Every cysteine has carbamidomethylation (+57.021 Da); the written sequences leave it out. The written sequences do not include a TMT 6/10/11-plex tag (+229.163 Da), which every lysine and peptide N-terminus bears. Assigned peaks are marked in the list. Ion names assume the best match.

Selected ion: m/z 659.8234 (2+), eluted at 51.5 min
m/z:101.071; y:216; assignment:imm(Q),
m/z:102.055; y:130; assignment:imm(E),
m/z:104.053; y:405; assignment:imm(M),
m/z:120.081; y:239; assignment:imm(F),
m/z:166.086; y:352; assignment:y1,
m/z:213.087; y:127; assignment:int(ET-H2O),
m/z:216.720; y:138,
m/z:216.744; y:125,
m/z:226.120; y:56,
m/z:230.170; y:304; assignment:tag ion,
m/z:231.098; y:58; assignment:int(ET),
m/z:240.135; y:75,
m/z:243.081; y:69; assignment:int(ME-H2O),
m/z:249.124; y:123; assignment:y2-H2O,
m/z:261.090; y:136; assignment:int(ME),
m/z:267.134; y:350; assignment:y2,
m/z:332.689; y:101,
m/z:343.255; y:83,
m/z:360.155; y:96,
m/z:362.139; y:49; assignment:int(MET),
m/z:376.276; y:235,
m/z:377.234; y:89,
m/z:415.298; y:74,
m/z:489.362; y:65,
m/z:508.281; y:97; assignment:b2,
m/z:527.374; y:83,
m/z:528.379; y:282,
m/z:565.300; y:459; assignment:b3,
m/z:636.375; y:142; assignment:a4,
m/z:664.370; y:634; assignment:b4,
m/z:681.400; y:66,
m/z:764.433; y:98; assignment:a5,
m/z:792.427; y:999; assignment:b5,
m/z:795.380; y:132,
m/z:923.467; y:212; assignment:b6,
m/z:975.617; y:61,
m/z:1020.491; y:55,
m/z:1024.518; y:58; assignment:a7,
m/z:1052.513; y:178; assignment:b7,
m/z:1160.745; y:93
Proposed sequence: FMGVQMETF, high, 99%
Modified residues: only the fixed ones | Formula: C57[13C]4H92N11[15N]O16S2 | Calculated monoisotopic mass: 1317.6300 Da | Share of listed intensity explained: 74% | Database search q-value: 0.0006 | Peptide ends: one end was not made by the enzyme | Order taken from the database: F1-M2

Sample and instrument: Sample from Rattus norvegicus. Recorded for this sample: material: adenohypophysis; multiplexed conditions: negative control and GnRH (gonadorelin) treated. Enzymatic digestion was performed using trypsin. The peptide ions were fragmented by HCD; the mass spectrometer was Q Exactive HF.